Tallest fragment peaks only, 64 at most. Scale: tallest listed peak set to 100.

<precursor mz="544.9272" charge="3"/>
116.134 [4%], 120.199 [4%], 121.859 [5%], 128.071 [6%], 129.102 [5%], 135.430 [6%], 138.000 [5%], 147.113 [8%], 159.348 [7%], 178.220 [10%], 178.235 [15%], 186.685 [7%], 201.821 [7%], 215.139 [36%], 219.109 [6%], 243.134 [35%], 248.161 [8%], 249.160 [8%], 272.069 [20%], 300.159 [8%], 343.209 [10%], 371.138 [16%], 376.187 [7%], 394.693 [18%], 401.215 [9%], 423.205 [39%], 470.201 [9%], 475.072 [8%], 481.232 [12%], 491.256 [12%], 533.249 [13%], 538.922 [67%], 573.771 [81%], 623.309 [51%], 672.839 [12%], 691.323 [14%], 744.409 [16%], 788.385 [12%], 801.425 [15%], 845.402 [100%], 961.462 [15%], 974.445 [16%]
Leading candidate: QC[+57.0215]VVGQC[+57.0215]GGSEKPAR
Assignment confidence: very high, 99%
Precursor error: +5.5 ppm; Bonds covered: 7 of 14; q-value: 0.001; Measured neutral mass: 1631.760 Da; Order not shown by the fragments: Q1-C2, G5-Q6, G9-K12, P13-R15
Peak labels: y3 = 343.209, y7 = 744.409, y8 = 801.425, y8(2+) = 401.215, y9 = 961.462, y9(2+) = 481.232, y11(2+) = 573.771, y12(2+) = 623.309, y13(2+) = 672.839, b2-NH3 = 272.069, b3-NH3 = 371.138, b4-NH3 = 470.201, p-H2O(3+) = 538.922

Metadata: The sample material stems from Mus musculus. Experimental condition: strain: MIN6; material: small extracellular vesicles from beta cells; treatment: pro-inflammatory cytokines. Peptides were produced with trypsin as the protease. Fragment spectra were generated by HCD and measured on Orbitrap Fusion Lumos.